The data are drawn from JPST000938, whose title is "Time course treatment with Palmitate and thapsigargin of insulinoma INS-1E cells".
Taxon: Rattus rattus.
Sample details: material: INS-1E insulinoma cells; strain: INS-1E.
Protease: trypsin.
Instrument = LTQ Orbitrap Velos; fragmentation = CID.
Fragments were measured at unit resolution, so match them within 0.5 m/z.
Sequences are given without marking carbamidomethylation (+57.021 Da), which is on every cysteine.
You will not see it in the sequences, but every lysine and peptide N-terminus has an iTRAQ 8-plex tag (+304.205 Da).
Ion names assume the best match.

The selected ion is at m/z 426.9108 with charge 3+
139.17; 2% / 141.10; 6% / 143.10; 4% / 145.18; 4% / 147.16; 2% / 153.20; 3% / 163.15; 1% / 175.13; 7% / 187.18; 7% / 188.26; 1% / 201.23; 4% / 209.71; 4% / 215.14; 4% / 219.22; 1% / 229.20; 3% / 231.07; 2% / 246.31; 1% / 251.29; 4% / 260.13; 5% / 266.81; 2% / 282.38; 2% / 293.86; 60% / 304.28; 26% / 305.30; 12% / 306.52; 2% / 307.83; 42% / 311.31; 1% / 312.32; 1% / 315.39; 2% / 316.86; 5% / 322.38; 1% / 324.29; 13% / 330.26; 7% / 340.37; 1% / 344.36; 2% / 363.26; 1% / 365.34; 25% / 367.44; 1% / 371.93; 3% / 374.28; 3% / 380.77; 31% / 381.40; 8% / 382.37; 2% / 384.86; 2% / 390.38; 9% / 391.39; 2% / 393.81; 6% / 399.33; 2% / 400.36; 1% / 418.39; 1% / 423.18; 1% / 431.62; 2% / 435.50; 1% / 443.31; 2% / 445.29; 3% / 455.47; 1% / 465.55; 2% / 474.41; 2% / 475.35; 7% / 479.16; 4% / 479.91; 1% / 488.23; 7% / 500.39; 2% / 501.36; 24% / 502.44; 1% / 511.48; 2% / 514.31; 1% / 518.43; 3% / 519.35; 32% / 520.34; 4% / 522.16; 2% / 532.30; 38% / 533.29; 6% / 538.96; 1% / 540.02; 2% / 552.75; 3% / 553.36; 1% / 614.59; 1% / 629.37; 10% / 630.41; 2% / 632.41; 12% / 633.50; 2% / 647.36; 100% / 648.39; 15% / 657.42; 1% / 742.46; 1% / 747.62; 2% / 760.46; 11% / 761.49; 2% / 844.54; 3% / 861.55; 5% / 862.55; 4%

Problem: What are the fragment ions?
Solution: 175.13 is y1, 304.28 is y2, 532.30 is y4, 266.81 is y4++, 647.36 is y5, 324.29 is y5++, 760.46 is y6, 380.77 is y6++, 861.55 is y7, 519.35 is b2, 632.41 is b3, 374.28 is b4++, 629.37 is y5-H2O, 501.36 is b2-H2O, 365.34 is b4-H2O++, 390.38 is a1, 502.44 is b2-H2O isotope, 520.34 is b2 isotope, 533.29 is y4 isotope, 630.41 is y5-H2O isotope, 633.50 is b3 isotope, 648.39 is y5 isotope, 761.49 is y6 isotope

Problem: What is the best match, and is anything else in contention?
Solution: LTLDDIER
Reliability: very strong, 98%
Alternative assignments: n/a

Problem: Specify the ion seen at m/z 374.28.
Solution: The peak at m/z 374.28 is assigned to b4++, which represents the first 4 residues (LTLD), charge 2+.

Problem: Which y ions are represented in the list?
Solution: y1, y2, y4, y5, y6 and y7.

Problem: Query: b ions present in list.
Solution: b2, b3 and b4.

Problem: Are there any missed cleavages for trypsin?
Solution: Count: 0.